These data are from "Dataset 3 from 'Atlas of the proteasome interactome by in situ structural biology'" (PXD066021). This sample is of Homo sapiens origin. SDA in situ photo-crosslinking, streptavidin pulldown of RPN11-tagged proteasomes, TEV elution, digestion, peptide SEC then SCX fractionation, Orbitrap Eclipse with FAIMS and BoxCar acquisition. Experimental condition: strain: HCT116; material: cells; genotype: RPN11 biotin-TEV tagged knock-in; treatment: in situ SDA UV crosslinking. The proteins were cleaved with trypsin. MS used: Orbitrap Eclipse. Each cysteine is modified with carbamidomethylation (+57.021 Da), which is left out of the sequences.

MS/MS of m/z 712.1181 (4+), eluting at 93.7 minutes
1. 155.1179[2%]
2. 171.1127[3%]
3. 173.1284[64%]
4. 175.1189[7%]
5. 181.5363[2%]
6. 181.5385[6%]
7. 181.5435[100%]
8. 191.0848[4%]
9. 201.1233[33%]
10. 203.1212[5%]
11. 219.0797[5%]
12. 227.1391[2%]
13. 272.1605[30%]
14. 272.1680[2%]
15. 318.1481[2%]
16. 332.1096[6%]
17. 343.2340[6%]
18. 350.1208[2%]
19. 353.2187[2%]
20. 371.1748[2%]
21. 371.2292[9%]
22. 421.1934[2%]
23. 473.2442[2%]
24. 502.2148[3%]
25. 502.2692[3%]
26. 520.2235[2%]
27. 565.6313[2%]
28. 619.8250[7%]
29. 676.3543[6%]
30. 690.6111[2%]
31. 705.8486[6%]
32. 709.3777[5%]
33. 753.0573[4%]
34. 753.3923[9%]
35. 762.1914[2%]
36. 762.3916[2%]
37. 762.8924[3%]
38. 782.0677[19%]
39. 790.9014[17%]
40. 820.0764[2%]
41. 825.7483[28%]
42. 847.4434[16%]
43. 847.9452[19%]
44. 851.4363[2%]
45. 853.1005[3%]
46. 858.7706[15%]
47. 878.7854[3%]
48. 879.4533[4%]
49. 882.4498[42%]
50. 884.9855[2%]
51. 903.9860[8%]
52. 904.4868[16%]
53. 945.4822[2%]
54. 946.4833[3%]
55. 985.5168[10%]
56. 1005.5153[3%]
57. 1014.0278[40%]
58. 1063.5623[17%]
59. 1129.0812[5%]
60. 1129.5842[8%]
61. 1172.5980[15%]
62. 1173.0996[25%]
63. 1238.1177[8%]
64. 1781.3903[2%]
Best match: SLAVMSMVGYILGLGDRHPSNLMLDR
Reliability: confident, 99%
Calculated monoisotopic mass: 2844.4449 Da; Share of listed intensity explained: 71%; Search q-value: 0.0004; Protein's organism: Homo sapiens; Precursor neutral mass: 2844.443 Da; Order taken from the database: S1-L2, G15-D16, R17-H18, P19-D25
Explained peaks: {"y1": 175.1189, "y8": 945.4822, "y8^2+": 473.2442, "y10^2+": 619.8250, "y12^2+": 705.8486, "y13^2+": 762.3916, "y14^2+": 790.9014, "y15^2+": 847.4434, "y16^2+": 903.9860, "y17^2+": 985.5168, "y18^2+": 1014.0278, "y18^3+": 676.3543, "y19^2+": 1063.5623, "y19^3+": 709.3777, "y20^2+": 1129.0812, "y20^3+": 753.0573, "y21^2+": 1172.5980, "y21^3+": 782.0677, "y22^2+": 1238.1177, "y22^3+": 825.7483, "y23^3+": 858.7706, "b2": 201.1233, "b3": 272.1605, "b4": 371.2292, "b5": 502.2692, "y13-H2O^2+": 753.3923, "y18-NH3^2+": 1005.5153, "b4-H2O": 353.2187, "a2": 173.1284, "a4": 343.2340, "internal AV": 171.1127, "internal MS-CO": 191.0848, "internal MS": 219.0797, "internal VMS": 318.1481, "internal MSM-H2O": 332.1096, "internal MSM": 350.1208, "y13^2+ isotope": 762.8924, "y15^2+ isotope": 847.9452, "y16^2+ isotope": 904.4868, "y20^2+ isotope": 1129.5842, "y21^2+ isotope": 1173.0996}